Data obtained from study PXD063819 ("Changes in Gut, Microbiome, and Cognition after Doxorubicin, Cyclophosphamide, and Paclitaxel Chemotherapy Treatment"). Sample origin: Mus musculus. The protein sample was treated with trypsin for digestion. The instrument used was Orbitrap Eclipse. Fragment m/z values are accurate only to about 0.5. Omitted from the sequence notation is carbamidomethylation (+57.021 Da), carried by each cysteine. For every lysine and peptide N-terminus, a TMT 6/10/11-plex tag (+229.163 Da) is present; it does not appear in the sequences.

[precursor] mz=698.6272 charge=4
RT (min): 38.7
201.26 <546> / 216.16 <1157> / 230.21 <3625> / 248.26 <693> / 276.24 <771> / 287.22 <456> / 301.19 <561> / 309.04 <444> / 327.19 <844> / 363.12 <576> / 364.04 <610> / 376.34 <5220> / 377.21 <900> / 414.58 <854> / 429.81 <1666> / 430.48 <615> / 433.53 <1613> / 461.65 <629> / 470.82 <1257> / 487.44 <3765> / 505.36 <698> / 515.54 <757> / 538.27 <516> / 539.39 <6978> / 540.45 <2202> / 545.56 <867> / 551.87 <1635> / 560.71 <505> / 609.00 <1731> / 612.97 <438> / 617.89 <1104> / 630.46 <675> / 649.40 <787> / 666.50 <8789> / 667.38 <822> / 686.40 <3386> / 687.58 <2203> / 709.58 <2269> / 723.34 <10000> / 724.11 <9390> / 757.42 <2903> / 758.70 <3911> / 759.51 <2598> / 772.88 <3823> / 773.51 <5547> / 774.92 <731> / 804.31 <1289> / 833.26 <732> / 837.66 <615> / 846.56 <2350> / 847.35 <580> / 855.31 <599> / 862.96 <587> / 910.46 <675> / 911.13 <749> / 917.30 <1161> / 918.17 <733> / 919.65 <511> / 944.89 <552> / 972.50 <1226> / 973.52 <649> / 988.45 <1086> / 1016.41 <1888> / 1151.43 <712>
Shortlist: {"ATVKDENDNVFQSQAFYK": 0.99}
Calculated mass: 2790.4797 Da
Mass error: -0.0 ppm
Matched intensity: 48%
Backbone bonds with an ion: 14 of 17
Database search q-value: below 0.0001
Observed mass: 2790.480 Da
Peak labels: 723.34 [b9++]; 666.50 [b8++]; 539.39 [y2]; 376.34 [y1]; 772.88 [b10++]; 487.44 [b5++]; 686.40 [y3]; 757.42 [y4]; 846.56 [b11++]; 540.45 [y2 isotope]; 609.00 [b7++]; 429.81 [b4++]; 551.87 [b6++]; 972.50 [y6]; 377.21 [y1 isotope]; 301.19 [b1]